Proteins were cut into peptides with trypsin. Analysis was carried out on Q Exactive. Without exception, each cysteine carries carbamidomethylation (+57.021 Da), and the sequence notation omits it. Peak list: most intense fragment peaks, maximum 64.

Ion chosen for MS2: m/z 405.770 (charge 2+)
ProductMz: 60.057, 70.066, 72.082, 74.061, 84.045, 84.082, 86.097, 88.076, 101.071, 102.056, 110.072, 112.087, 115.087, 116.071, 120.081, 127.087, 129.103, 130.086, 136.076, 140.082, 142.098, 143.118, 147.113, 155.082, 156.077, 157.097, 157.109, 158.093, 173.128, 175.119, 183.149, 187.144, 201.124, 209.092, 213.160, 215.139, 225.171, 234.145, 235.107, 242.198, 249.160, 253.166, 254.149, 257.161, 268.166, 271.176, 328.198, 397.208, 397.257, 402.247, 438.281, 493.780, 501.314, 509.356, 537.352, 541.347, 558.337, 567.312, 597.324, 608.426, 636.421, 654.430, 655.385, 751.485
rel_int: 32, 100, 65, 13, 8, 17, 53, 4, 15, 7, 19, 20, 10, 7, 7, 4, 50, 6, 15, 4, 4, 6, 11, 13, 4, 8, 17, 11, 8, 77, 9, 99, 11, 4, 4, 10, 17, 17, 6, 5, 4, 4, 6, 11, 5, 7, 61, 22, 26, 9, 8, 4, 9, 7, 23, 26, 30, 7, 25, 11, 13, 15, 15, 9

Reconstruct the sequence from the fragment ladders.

The neutral mass calculated from the precursor m/z 405.770 and charge 2+ is 809.525 Da.

With water plus a proton (19.018) as the starting point, the y ladder from the C-terminus reads:
y1 175.119: +156.101 = R
y(n) 541.347: +366.228 = an unresolved gap
y(n) 654.430: +113.083 = L/I
Last y ion to MH+: 156.10 = R

b ions, from the N-terminus, starting at a proton (1.007):
b(n) 438.281: +437.274 = an unresolved gap
b(n) 537.352: +99.071 = V
b(n) 636.421: +99.069 = V
Delta (MH+ - H2O - last b): 156.10 = R

Given the precursor mass, the b ion at 438.281 and the y ion at 541.347 break bonds that are 168.09 apart: a gap that could be A + P

Sequence with mass gaps: RL(168.09 Da)VVR. Read L as L or I.

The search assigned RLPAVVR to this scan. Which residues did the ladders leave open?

- PA: calculated 168.090, observed 168.09
The peptide's calculated mass is 809.524 Da.

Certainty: high, 99%
Ion assignments:
* 70.066 = imm(P)
* 72.082 = imm(V)
* 86.097 = imm(L/I)
* 112.087 = imm(R-NH3)
* 157.109 = y1-H2O
* 158.093 = y1-NH3
* 175.119 = y1
* 242.198 = a2
* 253.166 = b2-NH3
* 257.161 = y2-NH3
* 268.166 = int PAV
* 271.176 = y5++
* 397.257 = p-NH3++
* 438.281 = b4
* 509.356 = a5
* 537.352 = b5
* 541.347 = y5
* 608.426 = a6
* 636.421 = b6
* 654.430 = y6
Probable co-eluting peptide: GVPGVVQR, charge 2, m/z 406.24; its peaks: b2 157.097, b3 254.149, y3 402.247, y4 501.314, y5 558.337, y6 655.385